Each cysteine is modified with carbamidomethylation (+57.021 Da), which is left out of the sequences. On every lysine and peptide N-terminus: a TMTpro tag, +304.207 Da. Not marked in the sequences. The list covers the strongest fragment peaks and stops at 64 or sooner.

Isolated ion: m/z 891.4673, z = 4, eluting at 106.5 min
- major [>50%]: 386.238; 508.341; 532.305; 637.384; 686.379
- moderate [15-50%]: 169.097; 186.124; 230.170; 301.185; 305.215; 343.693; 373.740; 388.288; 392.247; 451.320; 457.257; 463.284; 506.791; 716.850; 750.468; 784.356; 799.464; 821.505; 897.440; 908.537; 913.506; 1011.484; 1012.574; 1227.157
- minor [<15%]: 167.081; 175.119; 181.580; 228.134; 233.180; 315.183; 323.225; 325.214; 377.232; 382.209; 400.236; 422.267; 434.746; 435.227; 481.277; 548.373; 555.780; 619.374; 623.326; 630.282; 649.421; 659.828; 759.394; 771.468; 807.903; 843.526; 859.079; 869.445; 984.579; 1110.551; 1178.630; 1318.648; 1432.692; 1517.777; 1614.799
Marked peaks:
508.341: y2
532.305: b3-H3PO4
637.384: y3
686.379: b5-H3PO4
451.320: y1
784.356: b5
305.215: whole tag
913.506: b7-H3PO4
750.468: y4
1012.574: b8-H3PO4
1227.157: y21 2+
908.537: y6
799.464: b6-H3PO4
897.440: b6
1011.484: b7
392.247: b1
463.284: b2
821.505: y5
1110.551: b8
1178.630: y20 2+
619.374: y3-H2O
382.209: int(PGIN)
481.277: int(PGINV)
869.445: a6
630.282: b3
623.326: int(PPGTNR)
228.134: int(IN)
First choice: SAS(ph)PGINVPPGTNRPGLGQNENLSAIEGK, probability 99%
Modifications: phosphorylation on S3; Elemental formula: C137[13C]14H251N40[15N]4O52P; Calculated mass: 3561.8438 Da; Bond coverage: 14 of 28; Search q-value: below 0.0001; Protein's organism: Homo sapiens; Precursor neutral mass: 3561.840 Da

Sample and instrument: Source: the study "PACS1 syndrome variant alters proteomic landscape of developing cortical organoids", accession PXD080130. The material is from Homo sapiens. Conditions of this sample: material: cortical organoids. enzyme=trypsin. The instrument in this experiment was Orbitrap Fusion Lumos; ions were fragmented by HCD.